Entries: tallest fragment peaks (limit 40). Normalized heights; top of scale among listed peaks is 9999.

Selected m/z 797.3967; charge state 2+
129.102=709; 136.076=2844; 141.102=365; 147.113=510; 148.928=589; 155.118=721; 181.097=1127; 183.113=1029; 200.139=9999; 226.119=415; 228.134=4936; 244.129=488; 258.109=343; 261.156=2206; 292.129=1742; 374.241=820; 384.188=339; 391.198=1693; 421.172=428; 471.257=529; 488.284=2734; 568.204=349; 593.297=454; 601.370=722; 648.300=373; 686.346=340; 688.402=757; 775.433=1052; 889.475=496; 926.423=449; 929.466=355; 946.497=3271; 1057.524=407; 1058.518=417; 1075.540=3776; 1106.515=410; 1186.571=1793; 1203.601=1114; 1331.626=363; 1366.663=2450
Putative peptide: NIYQEGNSSININK
Estimated probability: 99%
Modified residues: none
Mass error: -0.4 ppm
Intensity explained: 89%
Cleavages seen: 12 of 13
Measured neutral mass: 1592.779 Da
Explained peaks: 129.10 = y1-H2O, 136.08 = Imm-Y, 147.11 = y1, 200.14 = a2, 228.13 = b2, 244.13 = y2-NH3, 258.11 = int. QE, 261.16 = y2, 292.13 = int. YQ, 374.24 = y3, 391.20 = b3, 421.17 = int. YQE, 471.26 = y4-NH3, 488.28 = y4, 593.30 = y11-H2O 2+, 601.37 = y5, 648.30 = b5, 688.40 = y6, 775.43 = y7, 889.48 = y8, 929.47 = y9-NH3, 946.50 = y9, 1057.52 = y10-H2O, 1058.52 = y10-NH3, 1075.54 = y10, 1106.52 = b10, 1186.57 = y11-NH3, 1203.60 = y11, 1366.66 = y12

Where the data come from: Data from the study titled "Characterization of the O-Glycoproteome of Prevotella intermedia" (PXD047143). Sample: Prevotella intermedia ATCC 25611 = DSM 20706. The sample: strain: ATCC 25611. enzyme=trypsin. MS used: Orbitrap Fusion Lumos.